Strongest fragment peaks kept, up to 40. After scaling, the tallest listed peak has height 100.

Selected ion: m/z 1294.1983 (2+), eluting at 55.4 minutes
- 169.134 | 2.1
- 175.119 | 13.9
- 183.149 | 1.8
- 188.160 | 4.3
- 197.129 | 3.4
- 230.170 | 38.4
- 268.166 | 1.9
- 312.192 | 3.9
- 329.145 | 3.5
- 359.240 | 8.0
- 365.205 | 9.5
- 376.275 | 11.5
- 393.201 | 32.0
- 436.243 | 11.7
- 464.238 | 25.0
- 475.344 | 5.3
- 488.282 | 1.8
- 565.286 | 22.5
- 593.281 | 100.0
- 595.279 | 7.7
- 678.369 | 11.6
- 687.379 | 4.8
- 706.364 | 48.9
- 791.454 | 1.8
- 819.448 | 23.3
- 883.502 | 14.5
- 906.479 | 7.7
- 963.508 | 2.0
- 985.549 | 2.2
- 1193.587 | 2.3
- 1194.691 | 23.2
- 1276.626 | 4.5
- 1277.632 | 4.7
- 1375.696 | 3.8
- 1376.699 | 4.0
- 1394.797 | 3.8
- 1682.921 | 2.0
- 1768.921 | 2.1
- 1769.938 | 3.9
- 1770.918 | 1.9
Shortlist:
#1 (tmt)-M(diox)AEILSGTETVPLTPVAQEALR | 90%
Modified residues: a TMT 6/10/11-plex tag on the N-terminus and dioxidation on M1
Theoretical neutral mass: 2586.3778 Da
Bond coverage: 14 of 21
From protein: Titin (Ttn, A2ASS6)
Location: 33703-33724
Taxon: Mus musculus
Residues the ladder does not order: T8-E9, T10-V11, P12-T14, P15-V16, A17-Q18, A20-L21
Peak labels: internal-VP-CO = 169.13 | y1 = 175.12 | internal-VP = 197.13 | whole tag = 230.17 | internal-PVA = 268.17 | internal-PLT = 312.19 | internal-AQE = 329.15 | y3 = 359.24 | a1 = 365.21 | b1 = 393.20 | a2 = 436.24 | b2 = 464.24 | y4 = 488.28 | a3 = 565.29 | b3 = 593.28 | a4 = 678.37 | y6 = 687.38 | b4 = 706.36 | a5 = 791.45 | b5 = 819.45 | y8 = 883.50 | b6 = 906.48 | b7 = 963.51 | b9 = 1193.59 | y11 = 1194.69 | b10-H2O = 1276.63 | b10-H2O M+1 = 1277.63 | b11-H2O = 1375.70 | b11-H2O M+1 = 1376.70 | y13 = 1394.80

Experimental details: organism=Mus musculus. The sample: strain: C57BL/6 background; material: tibialis anterior muscle; health: mixed: healthy and Duchenne muscular dystrophy models; time: 80 weeks of age; multiplexed genotypes: wild type, mdx, mdx52 (3 mice each); fraction: IEF fraction 31. Proteins were proteolysed with trypsin. The mass spectrometer used was Q Exactive, with HCD as the fragmentation method.